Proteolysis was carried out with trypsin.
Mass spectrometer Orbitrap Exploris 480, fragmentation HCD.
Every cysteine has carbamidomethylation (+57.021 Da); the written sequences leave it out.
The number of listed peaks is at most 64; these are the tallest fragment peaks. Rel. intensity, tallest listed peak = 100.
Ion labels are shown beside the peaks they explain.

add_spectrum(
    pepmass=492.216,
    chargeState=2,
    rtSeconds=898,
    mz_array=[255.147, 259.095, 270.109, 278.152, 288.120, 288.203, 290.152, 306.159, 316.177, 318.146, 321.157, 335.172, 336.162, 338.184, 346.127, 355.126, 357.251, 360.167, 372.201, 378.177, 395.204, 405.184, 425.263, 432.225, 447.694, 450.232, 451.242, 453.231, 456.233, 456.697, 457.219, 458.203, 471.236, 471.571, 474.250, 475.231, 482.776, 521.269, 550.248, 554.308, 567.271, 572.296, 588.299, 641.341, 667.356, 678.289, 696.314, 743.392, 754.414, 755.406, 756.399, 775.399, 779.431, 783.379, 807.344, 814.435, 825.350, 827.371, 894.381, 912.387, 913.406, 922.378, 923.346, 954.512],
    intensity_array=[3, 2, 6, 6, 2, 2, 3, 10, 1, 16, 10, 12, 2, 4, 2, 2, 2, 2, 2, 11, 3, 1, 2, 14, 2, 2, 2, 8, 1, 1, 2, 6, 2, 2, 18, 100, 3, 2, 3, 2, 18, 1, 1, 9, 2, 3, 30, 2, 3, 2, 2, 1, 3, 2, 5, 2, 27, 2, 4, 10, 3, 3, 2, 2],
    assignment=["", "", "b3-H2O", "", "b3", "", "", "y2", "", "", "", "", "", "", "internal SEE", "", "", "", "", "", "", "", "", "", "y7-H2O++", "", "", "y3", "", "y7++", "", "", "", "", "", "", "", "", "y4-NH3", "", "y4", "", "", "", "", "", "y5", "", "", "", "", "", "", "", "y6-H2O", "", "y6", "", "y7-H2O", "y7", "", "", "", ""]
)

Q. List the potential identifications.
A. ASEENFMR
Conf.: 0.99
Alternatives: none in contention
Probably co-isolated: GM(+15.99)ETSEALSEHIR, charge 3, m/z 492.56; its peaks: 288.20 (y2) | 425.26 (y3) | 554.31 (y4) | 641.34 (y5) | 922.38 (b9)